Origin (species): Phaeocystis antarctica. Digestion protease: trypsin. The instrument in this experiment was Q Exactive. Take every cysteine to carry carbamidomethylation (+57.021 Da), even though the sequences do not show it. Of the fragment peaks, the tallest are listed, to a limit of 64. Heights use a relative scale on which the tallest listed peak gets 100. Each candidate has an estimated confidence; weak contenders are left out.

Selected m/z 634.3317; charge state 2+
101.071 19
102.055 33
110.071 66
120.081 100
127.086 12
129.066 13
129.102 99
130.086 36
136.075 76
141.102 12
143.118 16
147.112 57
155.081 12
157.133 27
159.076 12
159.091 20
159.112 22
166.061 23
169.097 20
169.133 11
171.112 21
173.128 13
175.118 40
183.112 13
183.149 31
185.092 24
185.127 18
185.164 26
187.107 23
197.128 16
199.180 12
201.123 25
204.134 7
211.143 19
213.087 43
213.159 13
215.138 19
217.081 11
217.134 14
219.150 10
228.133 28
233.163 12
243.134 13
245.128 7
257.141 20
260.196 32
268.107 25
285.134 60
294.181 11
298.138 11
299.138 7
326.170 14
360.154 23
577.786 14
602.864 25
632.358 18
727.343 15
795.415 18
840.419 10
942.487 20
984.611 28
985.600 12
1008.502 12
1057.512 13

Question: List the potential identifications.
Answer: LPDFYTGVDLK
Estimated probability: 99%

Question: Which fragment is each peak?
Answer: 147.112 (y1); 260.196 (y2); 632.358 (y6); 795.415 (y7); 942.487 (y8); 1057.512 (y9); 577.786 (y10 2+); 211.143 (b2); 326.170 (b3); 129.102 (y1-H2O); 130.086 (y1-NH3); 183.149 (a2); 360.154 (int PDF); 120.081 (immonium F); 136.075 (immonium Y)